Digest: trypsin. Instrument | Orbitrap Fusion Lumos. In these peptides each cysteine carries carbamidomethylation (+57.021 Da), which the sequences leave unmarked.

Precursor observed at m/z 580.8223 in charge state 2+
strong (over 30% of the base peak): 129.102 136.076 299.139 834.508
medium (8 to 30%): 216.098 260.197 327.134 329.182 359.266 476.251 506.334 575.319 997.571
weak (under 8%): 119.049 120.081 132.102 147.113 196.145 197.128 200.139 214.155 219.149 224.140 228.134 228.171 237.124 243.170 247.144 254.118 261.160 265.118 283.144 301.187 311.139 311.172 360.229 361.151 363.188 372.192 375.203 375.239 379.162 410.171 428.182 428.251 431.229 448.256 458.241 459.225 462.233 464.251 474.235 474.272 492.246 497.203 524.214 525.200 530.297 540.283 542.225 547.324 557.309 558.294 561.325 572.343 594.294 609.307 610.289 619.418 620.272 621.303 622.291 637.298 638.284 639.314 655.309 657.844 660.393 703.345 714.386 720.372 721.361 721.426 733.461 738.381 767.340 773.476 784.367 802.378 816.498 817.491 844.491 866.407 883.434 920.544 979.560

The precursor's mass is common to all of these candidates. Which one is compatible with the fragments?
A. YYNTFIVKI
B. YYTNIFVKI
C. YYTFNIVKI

Which one? B, YYTNIFVKI. Matched b and y ions by option: 9 for A, 13 for B and 9 for C.

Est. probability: 99%
Fragment ions: 136.08 -> imm Y | 299.14 -> a2 | 834.51 -> y7 | 260.20 -> y2 | 329.18 -> internal TNI | 997.57 -> y8 | 476.25 -> internal TNIF | 506.33 -> y4 | 327.13 -> b2 | 216.10 -> internal TN | 359.27 -> y3 | 228.17 -> internal VK | 375.20 -> internal NIF | 733.46 -> y6 | 120.08 -> imm F | 619.42 -> y5 | 243.17 -> y2-NH3 | 228.13 -> internal NI | 261.16 -> internal IF | 492.25 -> internal YTNI | 979.56 -> y8-H2O | 784.37 -> b6-H2O | 379.16 -> internal YTN | 816.50 -> y7-H2O | 360.23 -> internal IFV | 655.31 -> b5 | 428.18 -> b3 | 132.10 -> y1 | 265.12 -> internal YT | 637.30 -> b5-H2O | 474.27 -> internal NIFV | 883.43 -> b7-H2O | 375.24 -> internal FVK | 410.17 -> b3-H2O | 638.28 -> b5-NH3 | 524.21 -> b4-H2O | 361.15 -> internal YTN-H2O | 200.14 -> internal NI-CO | 247.14 -> internal FV | 802.38 -> b6 | 237.12 -> internal YT-CO | 542.23 -> b4 | 525.20 -> b4-NH3 | 311.17 -> internal TNI-H2O | 219.15 -> internal FV-CO